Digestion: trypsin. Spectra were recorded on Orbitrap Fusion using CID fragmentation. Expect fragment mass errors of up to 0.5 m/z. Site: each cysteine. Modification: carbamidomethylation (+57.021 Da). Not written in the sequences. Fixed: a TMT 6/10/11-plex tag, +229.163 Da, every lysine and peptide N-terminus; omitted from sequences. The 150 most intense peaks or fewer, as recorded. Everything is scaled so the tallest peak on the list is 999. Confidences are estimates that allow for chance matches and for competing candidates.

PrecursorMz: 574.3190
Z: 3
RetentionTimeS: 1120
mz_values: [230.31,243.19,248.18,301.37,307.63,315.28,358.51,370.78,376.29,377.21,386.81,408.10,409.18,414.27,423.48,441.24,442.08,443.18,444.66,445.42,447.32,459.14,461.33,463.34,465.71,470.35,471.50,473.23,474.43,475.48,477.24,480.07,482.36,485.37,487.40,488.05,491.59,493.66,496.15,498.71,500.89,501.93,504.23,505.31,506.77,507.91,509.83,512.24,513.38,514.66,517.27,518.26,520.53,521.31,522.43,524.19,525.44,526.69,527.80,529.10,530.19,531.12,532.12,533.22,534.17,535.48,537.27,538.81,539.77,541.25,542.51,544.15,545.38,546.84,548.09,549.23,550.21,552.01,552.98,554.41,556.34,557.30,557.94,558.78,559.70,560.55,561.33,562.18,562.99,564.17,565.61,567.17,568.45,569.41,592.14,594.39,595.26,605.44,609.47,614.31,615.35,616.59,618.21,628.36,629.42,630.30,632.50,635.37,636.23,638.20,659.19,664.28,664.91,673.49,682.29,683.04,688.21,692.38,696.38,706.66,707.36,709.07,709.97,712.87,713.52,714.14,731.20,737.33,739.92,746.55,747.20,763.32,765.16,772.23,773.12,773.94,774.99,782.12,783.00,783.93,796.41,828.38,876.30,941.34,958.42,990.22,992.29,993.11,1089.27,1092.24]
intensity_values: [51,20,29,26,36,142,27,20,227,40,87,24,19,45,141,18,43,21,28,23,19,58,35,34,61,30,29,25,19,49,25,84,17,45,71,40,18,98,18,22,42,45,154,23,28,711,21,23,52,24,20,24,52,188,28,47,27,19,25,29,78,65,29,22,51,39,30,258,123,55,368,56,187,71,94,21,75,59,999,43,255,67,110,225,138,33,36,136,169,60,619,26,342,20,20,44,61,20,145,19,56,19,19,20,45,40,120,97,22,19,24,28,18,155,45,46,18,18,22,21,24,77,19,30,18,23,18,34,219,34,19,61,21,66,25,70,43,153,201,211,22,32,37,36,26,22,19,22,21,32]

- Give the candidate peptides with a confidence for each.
  QRDSEIMQQK (confident, 99%)

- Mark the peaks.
  315.28 [b3++]; 376.29 [y1]; 377.21 [y1 iso1]; 423.48 [b5++]; 480.07 [b6++]; 504.23 [y2]; 505.31 [y2 iso1]; 545.38 [b7++]; 568.45 [p-H2O+++]; 609.47 [b8++]; 629.42 [b3]; 632.50 [y3]; 673.49 [b9++ or y9-H2O++]

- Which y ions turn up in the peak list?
  y1, y2 and y3.

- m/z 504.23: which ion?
  The signal at m/z 504.23 corresponds to y2, namely the last 2 residues (QK), charge 1+.

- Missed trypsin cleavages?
  The peptide has 1, after R2.